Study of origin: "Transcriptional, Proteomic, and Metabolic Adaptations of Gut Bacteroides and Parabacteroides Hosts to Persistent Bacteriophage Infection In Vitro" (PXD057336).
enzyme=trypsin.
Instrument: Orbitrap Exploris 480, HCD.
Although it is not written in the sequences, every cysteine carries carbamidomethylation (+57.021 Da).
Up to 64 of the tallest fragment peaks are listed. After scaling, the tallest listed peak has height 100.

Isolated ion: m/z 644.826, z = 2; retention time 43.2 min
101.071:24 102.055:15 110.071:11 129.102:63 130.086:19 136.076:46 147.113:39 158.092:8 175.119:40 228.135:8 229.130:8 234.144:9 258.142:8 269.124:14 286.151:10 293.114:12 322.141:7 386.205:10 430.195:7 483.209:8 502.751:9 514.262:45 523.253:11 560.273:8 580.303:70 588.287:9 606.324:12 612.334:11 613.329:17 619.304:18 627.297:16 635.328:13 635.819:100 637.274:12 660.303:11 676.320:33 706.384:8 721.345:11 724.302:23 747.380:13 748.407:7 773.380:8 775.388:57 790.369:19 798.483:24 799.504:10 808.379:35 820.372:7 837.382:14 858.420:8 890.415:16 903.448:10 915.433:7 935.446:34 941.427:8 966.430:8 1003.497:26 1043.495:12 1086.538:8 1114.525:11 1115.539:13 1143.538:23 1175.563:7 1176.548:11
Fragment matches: 175.119 [y1+], 619.304 [y6+], 676.320 [y7+], 775.388 [y8+], 890.415 [y9+], 1003.497 [y10+], 580.303 [y11++], 286.151 [b2+], 514.262 [b4+], 613.329 [b5+], 858.420 [b8+], 915.433 [b9+], 1043.495 [b10+], 1114.525 [b11+], 158.092 [y1-NH3+], 229.130 [y2-NH3+], 269.124 [b2-NH3+], 102.055 [a1+], 1086.538 [a11+], 635.819 [precursor-H2O++], 101.071 [Q immonium]
Call: ERLDVGGMGQAR
ID confidence: 99%
Chemical formula: C51H89N19O18S
Calculated monoisotopic mass: 1287.6354 Da
Explained intensity: 46%
Backbone bonds with an ion: 10 of 11
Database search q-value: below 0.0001